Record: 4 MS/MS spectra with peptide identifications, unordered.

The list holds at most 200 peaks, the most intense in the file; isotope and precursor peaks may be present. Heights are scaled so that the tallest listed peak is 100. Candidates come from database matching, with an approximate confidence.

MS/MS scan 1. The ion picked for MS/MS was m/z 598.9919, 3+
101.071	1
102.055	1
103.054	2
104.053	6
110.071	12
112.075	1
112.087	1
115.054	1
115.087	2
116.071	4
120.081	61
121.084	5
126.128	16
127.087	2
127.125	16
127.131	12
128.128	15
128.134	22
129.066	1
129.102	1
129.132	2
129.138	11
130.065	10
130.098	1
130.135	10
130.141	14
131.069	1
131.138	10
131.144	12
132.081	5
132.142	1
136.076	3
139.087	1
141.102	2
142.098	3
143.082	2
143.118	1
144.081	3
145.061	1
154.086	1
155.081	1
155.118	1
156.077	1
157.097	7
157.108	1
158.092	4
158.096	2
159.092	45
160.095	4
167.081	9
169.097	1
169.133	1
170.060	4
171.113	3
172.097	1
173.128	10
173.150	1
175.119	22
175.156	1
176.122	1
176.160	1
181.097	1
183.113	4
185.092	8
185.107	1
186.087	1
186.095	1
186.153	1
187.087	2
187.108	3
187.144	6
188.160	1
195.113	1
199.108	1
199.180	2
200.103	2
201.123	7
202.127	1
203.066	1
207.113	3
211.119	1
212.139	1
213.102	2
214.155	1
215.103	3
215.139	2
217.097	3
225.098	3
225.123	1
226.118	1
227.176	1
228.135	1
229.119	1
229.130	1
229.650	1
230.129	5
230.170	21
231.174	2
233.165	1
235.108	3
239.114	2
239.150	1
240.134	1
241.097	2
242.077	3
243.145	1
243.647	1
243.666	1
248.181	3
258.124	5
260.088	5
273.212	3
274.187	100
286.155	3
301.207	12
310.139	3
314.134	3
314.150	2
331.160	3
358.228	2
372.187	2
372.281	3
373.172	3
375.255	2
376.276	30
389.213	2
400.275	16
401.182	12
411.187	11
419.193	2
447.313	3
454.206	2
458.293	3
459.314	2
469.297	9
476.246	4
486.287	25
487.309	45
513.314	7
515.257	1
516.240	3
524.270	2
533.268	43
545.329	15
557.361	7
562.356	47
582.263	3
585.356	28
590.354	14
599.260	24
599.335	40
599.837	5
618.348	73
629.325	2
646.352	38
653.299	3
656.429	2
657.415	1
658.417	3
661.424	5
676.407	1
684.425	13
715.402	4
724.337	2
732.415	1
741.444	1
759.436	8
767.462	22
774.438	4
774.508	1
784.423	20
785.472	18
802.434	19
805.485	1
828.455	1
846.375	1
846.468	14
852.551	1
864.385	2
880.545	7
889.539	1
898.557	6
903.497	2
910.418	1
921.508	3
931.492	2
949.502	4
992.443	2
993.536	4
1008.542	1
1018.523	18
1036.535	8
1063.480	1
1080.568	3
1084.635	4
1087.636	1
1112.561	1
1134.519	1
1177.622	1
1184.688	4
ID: [TMT6plex]-AVSMPSFSILGSDVR
Confidence: confident
Other candidates: none found
Formula: C76[13C]4H132N19[15N]O24S; Protein: Apolipoprotein B-100 (APOB, P04114); Protein's organism: Homo sapiens
Peak identities:
y1+ 175.12
y2+ 274.19
y3+ 389.21
y3++ 195.11
y4+ 476.25
y5+ 533.27
y6+ 646.35
y7+ 759.44
y8+ 846.47
y9+ 993.54
y10+ 1080.57
y11+ 1177.62
b1+ 301.21
b2+ 400.28
b3+ 487.31
b4+ 618.35
b5+ 715.40
b6+ 802.43
b7+ 949.50
b8+ 1036.54
y1-H2O+ 157.11
y1-NH3+ 158.09
y3-NH3+ 372.19
y5-H2O+ 515.26
y5-NH3+ 516.24
y6-NH3+ 629.33
y8-H2O+ 828.46
b3-H2O+ 469.30
b6-H2O+ 784.42
b7-H2O+ 931.49
b8-H2O+ 1018.52
a1+ 273.21
a2+ 372.28
a3+ 459.31
a4+ 590.35
a6+ 774.44
a7+ 921.51
a8+ 1008.54
internal LG-CO 143.12
internal GS 145.06
internal PS-CO 157.10
internal PS-H2O 167.08
internal VS-H2O 169.10
internal LG 171.11
internal SI-CO 173.13
internal SI-H2O 183.11
internal PS 185.09
internal VS 187.11
internal IL-CO 199.18
internal SI 201.12
internal SD 203.07
internal SF-CO 207.11
internal DV 215.10
internal SF-H2O 217.10
internal IL 227.18
internal SF 235.11
internal GSD-H2O 242.08
internal GSD 260.09
internal LGSD 373.17
internal PSFS 419.19
imm. M 104.05
imm. R-NH3 112.09
imm. F 120.08
whole tag 230.17
reporter 126.13
reporter 127.13
reporter 127.13
reporter 128.13
reporter 128.13
reporter 129.13
reporter 129.14
reporter 130.14
reporter 130.14
reporter 131.14
reporter 131.14
imm. F iso1 121.08
reporter iso1 132.14
y1+ iso1 176.12
internal PS iso1 186.10
internal SI iso1 202.13
whole tag iso1 231.17

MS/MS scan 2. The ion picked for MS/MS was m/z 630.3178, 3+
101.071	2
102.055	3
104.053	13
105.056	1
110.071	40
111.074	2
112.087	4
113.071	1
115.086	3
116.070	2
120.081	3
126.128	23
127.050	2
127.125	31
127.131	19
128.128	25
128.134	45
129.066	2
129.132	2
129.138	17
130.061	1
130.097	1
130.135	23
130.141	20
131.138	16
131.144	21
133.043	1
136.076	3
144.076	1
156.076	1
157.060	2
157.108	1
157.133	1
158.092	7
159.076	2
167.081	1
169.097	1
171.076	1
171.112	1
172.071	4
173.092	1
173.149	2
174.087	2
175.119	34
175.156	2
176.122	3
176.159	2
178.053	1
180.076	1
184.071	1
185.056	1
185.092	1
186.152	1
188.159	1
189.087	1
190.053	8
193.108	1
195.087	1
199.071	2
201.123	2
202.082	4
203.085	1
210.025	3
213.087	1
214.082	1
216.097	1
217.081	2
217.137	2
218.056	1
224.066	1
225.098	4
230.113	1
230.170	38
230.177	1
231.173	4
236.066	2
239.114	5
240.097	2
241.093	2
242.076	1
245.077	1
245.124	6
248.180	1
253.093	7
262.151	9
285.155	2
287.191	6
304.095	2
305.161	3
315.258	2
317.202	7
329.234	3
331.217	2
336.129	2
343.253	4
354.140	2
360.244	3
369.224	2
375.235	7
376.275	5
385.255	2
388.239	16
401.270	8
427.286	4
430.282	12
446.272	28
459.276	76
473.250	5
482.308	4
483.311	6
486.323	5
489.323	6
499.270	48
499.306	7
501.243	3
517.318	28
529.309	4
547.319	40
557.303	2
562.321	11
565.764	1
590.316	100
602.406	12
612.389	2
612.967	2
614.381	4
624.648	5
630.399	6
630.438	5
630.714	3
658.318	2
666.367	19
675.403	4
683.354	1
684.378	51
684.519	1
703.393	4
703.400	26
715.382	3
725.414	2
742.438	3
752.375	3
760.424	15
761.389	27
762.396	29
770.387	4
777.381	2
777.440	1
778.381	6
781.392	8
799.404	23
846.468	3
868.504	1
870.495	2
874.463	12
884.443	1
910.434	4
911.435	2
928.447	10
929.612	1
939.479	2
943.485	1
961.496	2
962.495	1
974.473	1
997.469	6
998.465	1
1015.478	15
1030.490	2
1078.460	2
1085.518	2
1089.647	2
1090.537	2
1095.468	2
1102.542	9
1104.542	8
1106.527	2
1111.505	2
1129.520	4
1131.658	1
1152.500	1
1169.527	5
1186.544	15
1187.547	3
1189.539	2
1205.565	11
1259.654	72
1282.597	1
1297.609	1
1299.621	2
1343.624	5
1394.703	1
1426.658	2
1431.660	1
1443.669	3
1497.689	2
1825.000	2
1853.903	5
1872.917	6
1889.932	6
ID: [TMT6plex]-SAAMLGNSEDHTALSR
Confidence: confident
Other candidates: none found
Formula: C74[13C]4H130N23[15N]O28S; Protein: Sorting nexin-2 (SNX2, O60749); Protein's organism: Homo sapiens
Peak identities:
y1+ 175.12
y2+ 262.15
y3+ 375.24
y4+ 446.27
y5+ 547.32
y6+ 684.38
y7+ 799.40
y8+ 928.45
y9+ 1015.48
y10+ 1129.52
y11+ 1186.54
y12+ 1299.62
y14+++ 501.24
b1+ 317.20
b2+ 388.24
b3+ 459.28
b4+ 590.32
b5+ 703.40
b6+ 760.42
b7+ 874.46
b8+ 961.50
b9+ 1090.54
b10+ 1205.57
b12+ 1443.67
y1-H2O+ 157.11
y1-NH3+ 158.09
y2-NH3+ 245.12
y5-H2O+ 529.31
y6-H2O+ 666.37
y7-H2O+ 781.39
y8-H2O+ 910.43
y9-H2O+ 997.47
y10-H2O+ 1111.51
y11-NH3+ 1169.53
y12-NH3+ 1282.60
b8-H2O+ 943.49
b13-NH3+ 1497.69
a2+ 360.24
a4+ 562.32
a5+ 675.40
a7+ 846.47
internal GN-CO 144.08
internal LG 171.11
internal GN 172.07
internal TA 173.09
internal NS-CO 174.09
internal NS-H2O 184.07
internal SE-CO 189.09
internal SE-H2O 199.07
internal LS 201.12
internal NS 202.08
internal AM 203.09
internal SE 217.08
internal DH-CO 225.10
internal HT 239.11
internal ED 245.08
internal DH 253.09
internal LGN 285.16
internal DHT-H2O 336.13
internal DHT 354.14
imm. E 102.06
imm. M 104.05
imm. H 110.07
imm. R-NH3 112.09
whole tag 230.17
reporter 126.13
reporter 127.13
reporter 127.13
reporter 128.13
reporter 128.13
reporter 129.13
reporter 129.14
reporter 130.14
reporter 130.14
reporter 131.14
reporter 131.14
imm. M iso1 105.06
imm. H iso1 111.07
y1+ iso1 176.12
whole tag iso1 231.17
y8-H2O+ iso1 911.44
b8+ iso1 962.50
y9-H2O+ iso1 998.47
y11+ iso1 1187.55

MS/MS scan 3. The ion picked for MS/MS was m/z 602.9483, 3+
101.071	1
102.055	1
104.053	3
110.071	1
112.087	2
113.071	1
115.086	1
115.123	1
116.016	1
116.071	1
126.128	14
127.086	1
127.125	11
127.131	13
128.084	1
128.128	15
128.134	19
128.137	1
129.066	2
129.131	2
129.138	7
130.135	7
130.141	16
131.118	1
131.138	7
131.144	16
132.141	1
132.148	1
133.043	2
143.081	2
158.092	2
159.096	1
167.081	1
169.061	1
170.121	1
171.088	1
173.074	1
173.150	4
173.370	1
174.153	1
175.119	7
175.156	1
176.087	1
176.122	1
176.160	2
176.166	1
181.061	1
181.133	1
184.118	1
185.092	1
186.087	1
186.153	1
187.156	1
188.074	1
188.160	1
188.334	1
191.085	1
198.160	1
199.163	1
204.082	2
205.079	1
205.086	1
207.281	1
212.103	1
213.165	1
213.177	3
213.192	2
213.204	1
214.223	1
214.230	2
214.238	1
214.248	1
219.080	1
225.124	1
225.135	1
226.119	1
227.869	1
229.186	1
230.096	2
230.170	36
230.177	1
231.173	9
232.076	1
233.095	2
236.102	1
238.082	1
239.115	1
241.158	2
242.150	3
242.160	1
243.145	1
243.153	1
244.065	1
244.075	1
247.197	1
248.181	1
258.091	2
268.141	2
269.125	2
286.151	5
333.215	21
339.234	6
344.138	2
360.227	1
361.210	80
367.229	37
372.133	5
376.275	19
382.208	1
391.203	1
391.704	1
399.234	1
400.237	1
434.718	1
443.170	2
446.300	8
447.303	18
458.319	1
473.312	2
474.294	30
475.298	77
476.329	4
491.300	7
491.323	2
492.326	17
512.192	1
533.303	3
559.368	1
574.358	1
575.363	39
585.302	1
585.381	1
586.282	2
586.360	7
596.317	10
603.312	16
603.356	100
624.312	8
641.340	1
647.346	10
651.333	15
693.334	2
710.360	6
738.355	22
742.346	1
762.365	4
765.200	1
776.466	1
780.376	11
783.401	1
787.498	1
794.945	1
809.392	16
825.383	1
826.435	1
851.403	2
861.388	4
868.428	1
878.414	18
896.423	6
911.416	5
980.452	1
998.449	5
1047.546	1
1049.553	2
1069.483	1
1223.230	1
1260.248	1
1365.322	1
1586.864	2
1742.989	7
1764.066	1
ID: [TMT6plex]-HPC[Carbamidomethyl]NASMEC[Carbamidomethyl]DK[TMT6plex]
Confidence: confident
Other candidates: none found
Formula: C67[13C]8H121N19[15N]2O24S3; Protein: Zinc finger protein 330 (ZNF330, Q9Y3S2); Protein's organism: Homo sapiens
Peak identities:
y1+ 376.28
y2+ 491.30
y3+ 651.33
y4+ 780.38
y5+ 911.42
y6+ 998.45
y7+ 1069.48
b1+ 367.23
b1++ 184.12
b3+ 624.31
b4+ 738.36
b5+ 809.39
b6+ 896.42
y4-H2O+ 762.37
b6-H2O+ 878.41
a1+ 339.23
a3+ 596.32
a4+ 710.36
a6+ 868.43
internal PC[Carbamidomethyl]N 372.13
internal PC[Carbamidomethyl]NA 443.17
imm. E 102.06
imm. M 104.05
imm. H 110.07
imm. C(cam) 133.04
whole tag 230.17
reporter 126.13
reporter 127.13
reporter 127.13
reporter 128.13
reporter 128.13
reporter 128.14
reporter 129.13
reporter 129.14
reporter 130.14
reporter 130.14
reporter 131.14
reporter 131.14
reporter iso1 132.14
reporter iso1 132.15
whole tag iso1 231.17

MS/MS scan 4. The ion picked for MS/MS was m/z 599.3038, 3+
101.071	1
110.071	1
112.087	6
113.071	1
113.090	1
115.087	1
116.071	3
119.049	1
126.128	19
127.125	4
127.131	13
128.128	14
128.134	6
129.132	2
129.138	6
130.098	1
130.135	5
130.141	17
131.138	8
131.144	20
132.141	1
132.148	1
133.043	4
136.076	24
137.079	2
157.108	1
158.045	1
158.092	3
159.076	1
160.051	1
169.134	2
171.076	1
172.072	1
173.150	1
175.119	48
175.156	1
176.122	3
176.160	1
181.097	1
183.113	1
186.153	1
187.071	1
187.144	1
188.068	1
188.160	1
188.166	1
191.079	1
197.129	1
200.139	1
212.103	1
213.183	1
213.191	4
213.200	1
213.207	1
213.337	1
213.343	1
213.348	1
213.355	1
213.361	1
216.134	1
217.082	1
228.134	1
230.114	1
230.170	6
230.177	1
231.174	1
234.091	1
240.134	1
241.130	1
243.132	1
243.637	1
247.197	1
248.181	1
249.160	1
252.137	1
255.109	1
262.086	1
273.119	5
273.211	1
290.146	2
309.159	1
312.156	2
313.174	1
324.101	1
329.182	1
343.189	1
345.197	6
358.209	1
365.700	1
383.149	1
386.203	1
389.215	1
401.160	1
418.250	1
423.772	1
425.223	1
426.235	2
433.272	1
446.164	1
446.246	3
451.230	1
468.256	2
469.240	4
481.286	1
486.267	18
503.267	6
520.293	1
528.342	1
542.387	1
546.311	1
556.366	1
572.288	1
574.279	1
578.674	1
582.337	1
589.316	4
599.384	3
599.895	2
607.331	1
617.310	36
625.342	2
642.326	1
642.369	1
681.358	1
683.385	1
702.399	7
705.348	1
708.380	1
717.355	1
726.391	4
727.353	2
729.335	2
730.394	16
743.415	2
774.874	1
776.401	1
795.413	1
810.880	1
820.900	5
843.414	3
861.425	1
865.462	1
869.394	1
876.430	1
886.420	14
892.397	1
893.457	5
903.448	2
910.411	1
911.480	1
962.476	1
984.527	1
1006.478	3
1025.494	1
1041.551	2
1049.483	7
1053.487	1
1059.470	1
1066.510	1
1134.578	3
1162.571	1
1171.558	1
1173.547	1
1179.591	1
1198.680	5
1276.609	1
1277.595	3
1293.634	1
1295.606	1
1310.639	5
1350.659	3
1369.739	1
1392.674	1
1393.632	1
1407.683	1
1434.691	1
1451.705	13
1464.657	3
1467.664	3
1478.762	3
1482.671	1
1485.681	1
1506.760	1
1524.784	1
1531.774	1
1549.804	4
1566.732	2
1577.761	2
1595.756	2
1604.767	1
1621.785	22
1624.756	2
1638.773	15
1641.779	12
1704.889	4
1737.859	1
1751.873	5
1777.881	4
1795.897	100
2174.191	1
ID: [TMT6plex]-DTGNLYC[Carbamidomethyl]TRPVDR
Confidence: confident
Other candidates: none found
Formula: C72[13C]4H123N22[15N]O25S; Protein: Desmocollin-2 (DSC2, Q02487); Protein's organism: Homo sapiens
Peak identities:
y1+ 175.12
y2+ 290.15
y3+ 389.22
y4+ 486.27
y4++ 243.64
y5+ 642.37
y6+ 743.42
y7+ 903.45
y8+ 1066.51
y9+ 1179.59
y10+ 1293.63
y11+ 1350.66
y12+ 1451.71
b1+ 345.20
b2+ 446.25
b3+ 503.27
b4+ 617.31
b5+ 730.39
b6+ 893.46
b7+ 1053.49
b9+ 1310.64
b10+ 1407.68
b11+ 1506.76
b12+ 1621.79
y1-H2O+ 157.11
y1-NH3+ 158.09
y2-NH3+ 273.12
y4-H2O+ 468.26
y4-NH3+ 469.24
y5-NH3+ 625.34
y5-NH3++ 313.17
y6-NH3+ 726.39
y7-NH3+ 886.42
y8-NH3+ 1049.48
y9-NH3+ 1162.57
y10-NH3+ 1276.61
y12-NH3+ 1434.69
y12-H2O++ 717.36
b6-NH3+ 876.43
b12-NH3+ 1604.77
a2+ 418.25
a4+ 589.32
a5+ 702.40
a6+ 865.46
a7+ 1025.49
a11+ 1478.76
p+ 1795.90
internal TG 159.08
internal PV-CO 169.13
internal GN 172.07
internal PV 197.13
internal NL-CO 200.14
internal NL 228.13
internal C[Carbamidomethyl]T-CO 234.09
internal C[Carbamidomethyl]T 262.09
internal PVD 312.16
internal YC[Carbamidomethyl] 324.10
internal TGNL 386.20
imm. R-NH3 112.09
imm. C(cam) 133.04
imm. Y 136.08
whole tag 230.17
reporter 126.13
reporter 127.13
reporter 127.13
reporter 128.13
reporter 128.13
reporter 129.13
reporter 129.14
reporter 130.14
reporter 130.14
reporter 131.14
reporter 131.14
imm. R-NH3 iso1 113.09
reporter iso1 132.14
reporter iso1 132.15
imm. Y iso1 137.08
y1+ iso1 176.12
whole tag iso1 231.17

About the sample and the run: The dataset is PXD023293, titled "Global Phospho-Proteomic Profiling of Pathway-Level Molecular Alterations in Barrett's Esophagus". Organism of origin: Homo sapiens. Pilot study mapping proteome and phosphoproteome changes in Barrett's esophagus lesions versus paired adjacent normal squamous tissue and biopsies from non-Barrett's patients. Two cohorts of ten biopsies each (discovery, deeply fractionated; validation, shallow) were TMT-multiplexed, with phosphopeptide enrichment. The protease used was trypsin. Acquired on Q Exactive HF-X. Multiply charged fragments may be listed at their singly charged m/z, since the data were charge-deconvoluted.